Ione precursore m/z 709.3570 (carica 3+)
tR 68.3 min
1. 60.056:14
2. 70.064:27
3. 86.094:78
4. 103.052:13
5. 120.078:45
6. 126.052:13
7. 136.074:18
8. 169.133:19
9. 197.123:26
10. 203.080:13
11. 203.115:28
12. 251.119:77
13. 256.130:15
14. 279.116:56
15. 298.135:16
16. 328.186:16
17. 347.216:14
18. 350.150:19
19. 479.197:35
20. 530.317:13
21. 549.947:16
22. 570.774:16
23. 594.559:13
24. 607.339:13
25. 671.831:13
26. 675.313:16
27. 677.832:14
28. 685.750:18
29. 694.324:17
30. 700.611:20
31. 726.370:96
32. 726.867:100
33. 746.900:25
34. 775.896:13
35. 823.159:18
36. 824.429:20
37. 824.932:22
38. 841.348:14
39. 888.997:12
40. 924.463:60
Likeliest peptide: FMAEPVPPHDDFIEGVAVR
Confidence in the match: 0.90
PTMs: none
Elemental formula: C97H144N24O28S
Calculated mass: 2125.0303 Da
Precursor error: +8.9 ppm
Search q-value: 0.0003
Precursor neutral mass: 2125.049 Da
Order not fixed by the main ion series: F1-M2, P8-R19
Explained peaks: 677.832 y12^2; 726.370 y13^2; 775.896 y14^2; 824.429 y15^2; 924.463 y17^2; 279.116 b2; 350.150 b3; 479.197 b4; 675.313 b6; 251.119 a2; 70.064 imm. P; 86.094 imm. L/I; 120.078 imm. F; 726.867 y13^2+i; 824.932 y15^2+i

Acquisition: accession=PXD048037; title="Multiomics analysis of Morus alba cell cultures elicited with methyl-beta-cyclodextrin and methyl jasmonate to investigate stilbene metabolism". Source species: Morus alba. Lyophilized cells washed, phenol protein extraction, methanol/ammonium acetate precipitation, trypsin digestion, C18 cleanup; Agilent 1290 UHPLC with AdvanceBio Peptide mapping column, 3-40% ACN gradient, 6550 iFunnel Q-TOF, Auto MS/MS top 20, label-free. The sample: material: suspension culture cells; extract: total protein, phenol extraction, tryptic digest. Protein digestion was performed with trypsin. The mass spectrometer used was 6550 iFunnel Q-TOF LC/MS, with CID as the fragmentation method.